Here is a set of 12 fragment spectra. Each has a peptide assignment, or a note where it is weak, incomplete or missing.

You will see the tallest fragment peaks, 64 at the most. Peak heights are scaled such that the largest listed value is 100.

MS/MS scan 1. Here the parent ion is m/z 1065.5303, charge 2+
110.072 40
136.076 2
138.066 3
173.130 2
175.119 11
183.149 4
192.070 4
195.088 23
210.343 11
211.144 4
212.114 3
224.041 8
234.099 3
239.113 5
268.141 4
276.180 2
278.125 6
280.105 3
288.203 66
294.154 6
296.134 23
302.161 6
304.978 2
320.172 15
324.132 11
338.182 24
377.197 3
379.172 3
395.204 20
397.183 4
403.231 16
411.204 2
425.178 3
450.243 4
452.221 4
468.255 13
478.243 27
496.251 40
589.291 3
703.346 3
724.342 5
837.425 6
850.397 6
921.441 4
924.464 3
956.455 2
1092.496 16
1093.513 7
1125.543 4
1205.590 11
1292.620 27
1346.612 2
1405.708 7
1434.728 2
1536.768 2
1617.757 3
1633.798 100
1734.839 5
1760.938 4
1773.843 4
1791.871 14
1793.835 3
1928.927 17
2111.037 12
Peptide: VTHGTPMLSLGNAFNADDLR isolated at M+1 [99%]
Ion assignments:
175.119 y1
288.203 y2
403.231 y3
589.291 y5
703.346 y6
850.397 y7
921.441 y8
1092.496 y10
1205.590 y11
1292.620 y12
1405.708 y13
1633.798 y15
1734.839 y16
1791.871 y17
1928.927 y18
338.182 b3
395.204 b4
496.251 b5
724.342 b7
837.425 b8
924.464 b9
1773.843 y17-18
956.455 y18-17^2+
320.172 b3-18
377.197 b4-18
478.243 b5-18
173.130 a2
468.255 a5
195.088 internal-HG
239.113 internal-TH
278.125 internal-THG-18
296.134 internal-THG
397.183 internal-THGT
110.072 H immonium

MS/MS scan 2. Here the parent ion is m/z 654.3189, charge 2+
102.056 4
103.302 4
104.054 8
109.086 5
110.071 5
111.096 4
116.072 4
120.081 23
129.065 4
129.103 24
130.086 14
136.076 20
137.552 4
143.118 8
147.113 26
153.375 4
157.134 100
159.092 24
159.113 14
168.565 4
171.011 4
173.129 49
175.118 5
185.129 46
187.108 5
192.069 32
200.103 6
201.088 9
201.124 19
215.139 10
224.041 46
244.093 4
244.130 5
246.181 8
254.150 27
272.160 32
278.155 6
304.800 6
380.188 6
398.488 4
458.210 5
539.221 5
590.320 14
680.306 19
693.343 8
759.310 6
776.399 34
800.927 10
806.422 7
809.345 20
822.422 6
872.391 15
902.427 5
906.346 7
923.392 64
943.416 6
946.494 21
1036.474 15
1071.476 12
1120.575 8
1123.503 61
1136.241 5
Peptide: ALSLNET(-18.01)DGFMK [55%] / ALSLNETD(-18.01)GFMK [35%]
Too few site-determining ions to place the modification firmly.
Ion assignments for the first candidate:
147.113 y1
278.155 y2
680.306 y6
809.345 y7
923.392 y8
1036.474 y9
1123.503 y10
185.129 b2
272.160 b3
129.103 y1-18
130.086 y1-17
254.150 b3-18
157.134 a2
173.129 internal-LS-28
201.124 internal-LS
244.093 internal-NE
102.056 E immonium
104.054 M immonium
120.081 F immonium

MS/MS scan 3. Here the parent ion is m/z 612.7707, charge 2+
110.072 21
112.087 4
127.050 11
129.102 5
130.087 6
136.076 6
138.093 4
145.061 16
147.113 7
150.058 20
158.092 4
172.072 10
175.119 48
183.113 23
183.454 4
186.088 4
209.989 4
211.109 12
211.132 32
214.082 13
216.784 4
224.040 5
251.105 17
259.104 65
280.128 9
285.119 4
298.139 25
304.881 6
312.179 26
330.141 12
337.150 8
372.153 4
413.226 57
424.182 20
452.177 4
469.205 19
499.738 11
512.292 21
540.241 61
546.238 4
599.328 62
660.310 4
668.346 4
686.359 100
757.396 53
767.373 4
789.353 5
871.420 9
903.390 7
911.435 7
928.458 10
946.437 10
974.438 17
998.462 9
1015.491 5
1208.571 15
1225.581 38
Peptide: RTVC[+71.0371]EENATM [75%]
Ion assignments:
150.058 y1
251.105 y2
660.310 b5
789.353 b6
903.390 b7
974.438 b8
946.437 a8
112.087 R-17 immonium

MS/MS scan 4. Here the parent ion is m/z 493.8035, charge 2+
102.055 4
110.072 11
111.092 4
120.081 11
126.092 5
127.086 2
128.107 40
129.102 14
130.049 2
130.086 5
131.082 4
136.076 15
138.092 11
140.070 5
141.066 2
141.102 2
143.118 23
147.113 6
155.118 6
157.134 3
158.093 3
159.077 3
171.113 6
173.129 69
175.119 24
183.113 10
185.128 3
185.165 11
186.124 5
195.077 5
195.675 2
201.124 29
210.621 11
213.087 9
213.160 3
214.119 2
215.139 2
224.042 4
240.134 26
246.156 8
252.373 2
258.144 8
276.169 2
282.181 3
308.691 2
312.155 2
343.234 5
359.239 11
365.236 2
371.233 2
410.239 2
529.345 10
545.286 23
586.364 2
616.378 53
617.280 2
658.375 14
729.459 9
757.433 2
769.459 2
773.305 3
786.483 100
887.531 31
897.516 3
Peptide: VTGLSK(+42.01)LAR [90%]
Ion assignments:
175.119 y1
246.156 y2
359.239 y3
529.345 y4
616.378 y5
308.691 y5^2+
729.459 y6
365.236 y6^2+
786.483 y7
887.531 y8
201.124 b2
258.144 b3
371.233 b4
158.093 y1-17
769.459 y7-17
183.113 b2-18
240.134 b3-18
173.129 a2
343.234 a4
131.082 internal-TG-28
141.066 internal-TG-18
157.134 internal-LA-28
159.077 internal-TG
171.113 internal-GL
185.128 internal-LA
126.092 K(ac)-17 immonium
143.118 K(ac) immonium

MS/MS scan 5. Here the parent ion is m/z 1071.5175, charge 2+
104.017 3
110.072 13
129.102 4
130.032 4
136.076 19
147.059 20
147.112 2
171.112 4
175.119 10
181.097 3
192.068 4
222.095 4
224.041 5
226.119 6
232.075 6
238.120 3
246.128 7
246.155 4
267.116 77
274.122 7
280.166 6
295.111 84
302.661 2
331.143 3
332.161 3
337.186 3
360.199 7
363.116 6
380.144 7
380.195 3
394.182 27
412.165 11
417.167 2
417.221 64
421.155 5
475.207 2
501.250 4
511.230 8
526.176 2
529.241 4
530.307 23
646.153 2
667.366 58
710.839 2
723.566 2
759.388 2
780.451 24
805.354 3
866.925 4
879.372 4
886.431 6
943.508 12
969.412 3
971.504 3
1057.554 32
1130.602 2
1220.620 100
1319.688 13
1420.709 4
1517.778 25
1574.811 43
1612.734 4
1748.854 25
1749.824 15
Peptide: MYVC[+71.0371]GPTVYNYIHIGNAR [90%]
Ion assignments:
175.119 y1
246.155 y2
360.199 y3
417.221 y4
530.307 y5
667.366 y6
780.451 y7
943.508 y8
1057.554 y9
1220.620 y10
1319.688 y11
1517.778 y13
759.388 y13^2+
1574.811 y14
1748.854 y15
295.111 b2
394.182 b3
1612.734 b13
267.116 a2
171.112 internal-IG
232.075 internal-C[+71.0371]G
246.128 internal-VC[+71.0371]-28
274.122 internal-VC[+71.0371]
331.143 internal-VC[+71.0371]G
110.072 H immonium
136.076 Y immonium

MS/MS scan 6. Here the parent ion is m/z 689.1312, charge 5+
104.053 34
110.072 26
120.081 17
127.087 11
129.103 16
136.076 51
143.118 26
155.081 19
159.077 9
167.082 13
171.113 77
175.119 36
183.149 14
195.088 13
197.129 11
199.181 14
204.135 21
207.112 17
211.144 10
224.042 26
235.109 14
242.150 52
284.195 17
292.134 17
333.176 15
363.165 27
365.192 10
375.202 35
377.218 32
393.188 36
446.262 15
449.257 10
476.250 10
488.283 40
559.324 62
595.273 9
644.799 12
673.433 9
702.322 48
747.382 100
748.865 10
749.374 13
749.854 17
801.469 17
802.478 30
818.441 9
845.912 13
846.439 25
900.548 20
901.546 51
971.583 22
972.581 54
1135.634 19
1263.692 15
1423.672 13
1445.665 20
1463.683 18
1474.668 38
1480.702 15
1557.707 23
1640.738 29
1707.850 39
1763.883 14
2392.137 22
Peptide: none found

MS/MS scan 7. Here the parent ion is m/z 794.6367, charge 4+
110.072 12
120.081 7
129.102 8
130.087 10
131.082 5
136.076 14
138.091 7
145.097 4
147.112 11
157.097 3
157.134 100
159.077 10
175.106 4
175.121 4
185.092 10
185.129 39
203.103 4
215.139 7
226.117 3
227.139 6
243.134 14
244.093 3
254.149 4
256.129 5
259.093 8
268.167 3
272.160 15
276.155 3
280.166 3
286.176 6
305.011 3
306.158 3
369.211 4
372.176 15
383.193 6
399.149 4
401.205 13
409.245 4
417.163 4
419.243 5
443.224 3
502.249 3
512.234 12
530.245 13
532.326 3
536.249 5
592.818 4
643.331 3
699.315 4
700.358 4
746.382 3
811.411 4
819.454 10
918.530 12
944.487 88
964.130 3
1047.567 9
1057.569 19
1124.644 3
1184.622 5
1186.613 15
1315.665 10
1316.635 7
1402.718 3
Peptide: AITTASNDQDRQDAIQDFHEVC[+71.0371]LILMR isolated at M+1 [70%] / AITTASN[+0.9840]DQDRQDAIQDFHEVC[+71.0371]LILMR [10%]
The extra dalton could be deamidation or an isotope peak.
Ion assignments for the first candidate:
175.121 y1
306.158 y2
419.243 y3
532.326 y4
819.454 y6
918.530 y7
1047.567 y8
1184.622 y9
592.818 y9^2+
185.129 b2
286.176 b3
268.167 b3-18
369.211 b4-18
157.134 a2
110.072 H immonium
120.081 F immonium

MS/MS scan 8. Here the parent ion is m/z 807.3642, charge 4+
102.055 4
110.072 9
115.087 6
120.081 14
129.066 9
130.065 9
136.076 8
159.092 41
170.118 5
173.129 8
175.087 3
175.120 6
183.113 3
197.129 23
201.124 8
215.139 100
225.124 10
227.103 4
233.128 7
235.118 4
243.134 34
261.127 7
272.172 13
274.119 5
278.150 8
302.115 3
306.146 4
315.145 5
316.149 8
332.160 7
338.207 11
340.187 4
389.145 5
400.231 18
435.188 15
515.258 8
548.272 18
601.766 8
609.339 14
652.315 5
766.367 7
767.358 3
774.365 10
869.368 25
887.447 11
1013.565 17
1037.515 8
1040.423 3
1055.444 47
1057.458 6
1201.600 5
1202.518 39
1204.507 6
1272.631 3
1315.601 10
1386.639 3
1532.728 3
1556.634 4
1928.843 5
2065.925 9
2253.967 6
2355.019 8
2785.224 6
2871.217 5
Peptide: EILSDWQTGMHAGGGWNALFWCNHDQPR [90%]
Ion assignments:
175.120 y1
272.172 y2
400.231 y3
515.258 y4
652.315 y5
766.367 y6
869.368 y7
435.188 y7^2+
1055.444 y8
1202.518 y9
601.766 y9^2+
1315.601 y10
1386.639 y11
1928.843 y17
2065.925 y18
2253.967 y20
2355.019 y21
2871.217 y25
243.134 b2
225.124 b2-18
338.207 b3-18
102.055 a1
215.139 a2
129.066 internal-AG
173.129 internal-LS-28
183.113 internal-LS-18
201.124 internal-LS
274.119 internal-DW-28
302.115 internal-DW
315.145 internal-WQ
316.149 internal-LSD
389.145 internal-SDW
110.072 H immonium
120.081 F immonium
159.092 W immonium

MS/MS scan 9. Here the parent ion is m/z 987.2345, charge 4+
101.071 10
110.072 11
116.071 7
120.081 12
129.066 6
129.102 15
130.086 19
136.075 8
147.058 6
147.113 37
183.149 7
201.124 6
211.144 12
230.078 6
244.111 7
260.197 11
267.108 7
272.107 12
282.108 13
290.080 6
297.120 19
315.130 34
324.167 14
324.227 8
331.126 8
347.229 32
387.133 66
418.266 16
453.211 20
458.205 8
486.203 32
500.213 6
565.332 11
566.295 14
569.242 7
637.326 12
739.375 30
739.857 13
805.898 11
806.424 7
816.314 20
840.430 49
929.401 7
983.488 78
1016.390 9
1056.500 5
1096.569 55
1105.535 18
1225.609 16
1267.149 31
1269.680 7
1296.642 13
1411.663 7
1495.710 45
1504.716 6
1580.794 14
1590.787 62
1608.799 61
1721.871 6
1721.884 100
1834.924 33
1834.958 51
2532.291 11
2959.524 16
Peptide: SVHELAGTLDRNDSIILPC[+71.0371]DVTNDAEIE[+14.0157]TC[+71.0371]FASIK [40%]
Ion assignments:
147.113 y1
260.197 y2
347.229 y3
418.266 y4
565.332 y5
739.375 y6
840.430 y7
983.488 y8
1096.569 y9
1225.609 y10
1296.642 y11
1411.663 y12
1056.500 y18^2+
324.167 b3
453.211 b4
566.295 b5
637.326 b6
1495.710 b14
1608.799 b15
1721.884 b16
1834.958 b17
129.102 y1-18
130.086 y1-17
201.124 y4-17^2+
739.857 b14-17^2+
1590.787 b15-18
1580.794 a15
101.071 internal-AG-28
129.066 internal-AG
183.149 internal-LP-28
211.144 internal-LP
230.078 internal-ND
244.111 internal-PC[+71.0371]-28
267.108 internal-HE
272.107 internal-PC[+71.0371]
290.080 internal-C[+71.0371]D
324.227 internal-ILP
331.126 internal-TND
387.133 internal-PC[+71.0371]D
486.203 internal-PC[+71.0371]DV
500.213 internal-LPC[+71.0371]D
110.072 H immonium
120.081 F immonium

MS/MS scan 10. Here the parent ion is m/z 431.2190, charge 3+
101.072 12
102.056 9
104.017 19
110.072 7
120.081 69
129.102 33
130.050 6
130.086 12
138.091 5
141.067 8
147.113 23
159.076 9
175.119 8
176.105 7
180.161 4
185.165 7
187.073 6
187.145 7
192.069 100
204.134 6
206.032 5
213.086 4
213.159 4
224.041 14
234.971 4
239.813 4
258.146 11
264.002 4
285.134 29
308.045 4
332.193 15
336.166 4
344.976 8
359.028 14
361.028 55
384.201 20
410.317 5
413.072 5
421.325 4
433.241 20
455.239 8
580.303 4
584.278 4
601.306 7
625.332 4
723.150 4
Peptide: FHVAEQFTGQK [99%]
Ion assignments:
147.113 y1
138.091 y2^2+
332.193 y3
433.241 y4
580.303 y5
285.134 b2
384.201 b3
455.239 b4
584.278 b5
129.102 y1-18
130.086 y1-17
258.146 y2-17
101.072 Q immonium
102.056 E immonium
110.072 H immonium
120.081 F immonium

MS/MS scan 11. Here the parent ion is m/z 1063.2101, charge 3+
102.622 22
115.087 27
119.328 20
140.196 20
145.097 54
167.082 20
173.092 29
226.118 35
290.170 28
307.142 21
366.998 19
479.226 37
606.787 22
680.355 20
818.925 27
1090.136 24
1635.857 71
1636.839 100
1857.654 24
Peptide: TAGPSTPVEITGLNDVPQAGDQFLVFKDE(+14.02)K [35%]
Ion assignments:
290.170 y2
680.355 y5
1635.857 y14
173.092 b2
145.097 a2
226.118 internal-AGP

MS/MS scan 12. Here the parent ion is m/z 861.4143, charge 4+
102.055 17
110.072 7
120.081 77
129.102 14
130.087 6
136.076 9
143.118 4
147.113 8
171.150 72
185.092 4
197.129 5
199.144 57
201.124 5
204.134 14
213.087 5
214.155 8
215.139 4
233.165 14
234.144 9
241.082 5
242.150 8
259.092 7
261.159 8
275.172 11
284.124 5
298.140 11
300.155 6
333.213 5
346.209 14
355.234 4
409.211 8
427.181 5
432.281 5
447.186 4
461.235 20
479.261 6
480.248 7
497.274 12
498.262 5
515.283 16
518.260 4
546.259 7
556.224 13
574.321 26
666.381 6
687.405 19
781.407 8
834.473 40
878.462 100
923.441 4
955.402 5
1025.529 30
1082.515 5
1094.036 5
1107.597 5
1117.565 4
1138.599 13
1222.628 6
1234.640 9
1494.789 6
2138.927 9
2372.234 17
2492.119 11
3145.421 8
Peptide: VVVGLGW(+31.99)DTNKYDGGHDFDLDSSVFLLDAAGK [30%]
Ion assignments:
147.113 y1
204.134 y2
275.172 y3
346.209 y4
461.235 y5
574.321 y6
687.405 y7
834.473 y8
1107.597 y11
1222.628 y12
3145.421 y29
199.144 b2
355.234 b4
129.102 y1-18
130.087 y1-17
2492.119 b23-18
171.150 a2
233.165 internal-FL-28
261.159 internal-FL
300.155 internal-LDA
110.072 H immonium
120.081 F immonium
136.076 Y immonium

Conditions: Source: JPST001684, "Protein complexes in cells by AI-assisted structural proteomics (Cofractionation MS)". The sample is from Bacillus subtilis subsp. subtilis str. 168. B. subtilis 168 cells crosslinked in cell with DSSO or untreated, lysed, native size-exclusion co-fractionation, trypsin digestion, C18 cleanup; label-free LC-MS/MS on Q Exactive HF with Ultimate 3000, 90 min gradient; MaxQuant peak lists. Cleavage enzyme: trypsin.